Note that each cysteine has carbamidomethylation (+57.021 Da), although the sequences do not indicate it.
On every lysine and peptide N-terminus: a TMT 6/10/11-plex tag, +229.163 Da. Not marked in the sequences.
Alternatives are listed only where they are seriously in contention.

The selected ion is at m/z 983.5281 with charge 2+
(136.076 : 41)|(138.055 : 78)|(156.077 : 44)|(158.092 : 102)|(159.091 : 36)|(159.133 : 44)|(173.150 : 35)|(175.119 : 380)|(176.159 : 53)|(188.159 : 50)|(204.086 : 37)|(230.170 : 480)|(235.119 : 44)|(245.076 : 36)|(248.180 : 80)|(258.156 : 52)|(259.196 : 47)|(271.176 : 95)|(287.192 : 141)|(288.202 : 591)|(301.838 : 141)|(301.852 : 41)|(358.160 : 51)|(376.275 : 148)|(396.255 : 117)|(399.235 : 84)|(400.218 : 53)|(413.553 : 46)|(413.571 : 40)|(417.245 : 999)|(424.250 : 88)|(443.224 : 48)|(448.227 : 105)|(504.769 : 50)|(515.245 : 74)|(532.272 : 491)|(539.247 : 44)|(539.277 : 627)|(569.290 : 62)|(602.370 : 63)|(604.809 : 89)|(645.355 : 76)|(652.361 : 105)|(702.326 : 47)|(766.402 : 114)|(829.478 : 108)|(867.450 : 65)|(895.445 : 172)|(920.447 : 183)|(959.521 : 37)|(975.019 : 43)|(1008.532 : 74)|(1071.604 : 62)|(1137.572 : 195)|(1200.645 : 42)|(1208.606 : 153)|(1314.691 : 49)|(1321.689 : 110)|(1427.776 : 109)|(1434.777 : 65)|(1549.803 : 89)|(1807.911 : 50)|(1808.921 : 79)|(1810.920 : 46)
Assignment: GHDINELEAIIN[+0.9840]ELR 99%
Molecular formula: C82[13C]4H141N22[15N]O29
Calculated mass: 1965.0370 Da
Explained intensity: 79%
Cleavages seen: 14 of 14
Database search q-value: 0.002
Measured neutral mass: 1965.042 Da
Residues whose order the peaks leave open: none
Assigned peaks:
m/z 175.119: y1
m/z 288.202: y2
m/z 417.245: y3
m/z 532.272: y4
m/z 645.355: y5
m/z 829.478: y7
m/z 1071.604: y9
m/z 1200.645: y10
m/z 1314.691: y11
m/z 1427.776: y12
m/z 287.192: b1
m/z 424.250: b2
m/z 539.277: b3
m/z 652.361: b4
m/z 766.402: b5
m/z 895.445: b6
m/z 1008.532: b7
m/z 504.769: b7 2+
m/z 1137.572: b8
m/z 569.290: b8 2+
m/z 1208.606: b9
m/z 604.809: b9 2+
m/z 1321.689: b10
m/z 1434.777: b11
m/z 1549.803: b12
m/z 158.092: y1-NH3
m/z 271.176: y2-NH3
m/z 399.235: y3-H2O
m/z 400.218: y3-NH3
m/z 515.245: y4-NH3
m/z 259.196: a1
m/z 396.255: a2
m/z 867.450: a6
m/z 975.019: precursor-NH3 2+
m/z 245.076: int(N[+0.9840]E)
m/z 358.160: int(IN[+0.9840]E)
m/z 230.170: cleaved tag

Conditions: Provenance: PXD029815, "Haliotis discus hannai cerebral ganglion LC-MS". In terms of species, the sample is from Haliotis discus hannai. Recorded for this sample: run type: fraction series; material: cerebral ganglion; time of day: 00:00 (group D) and 12:00 (group L) mixed in TMT set. Proteins were digested with trypsin. The instrument in this experiment was LTQ FT; ions were fragmented by HCD.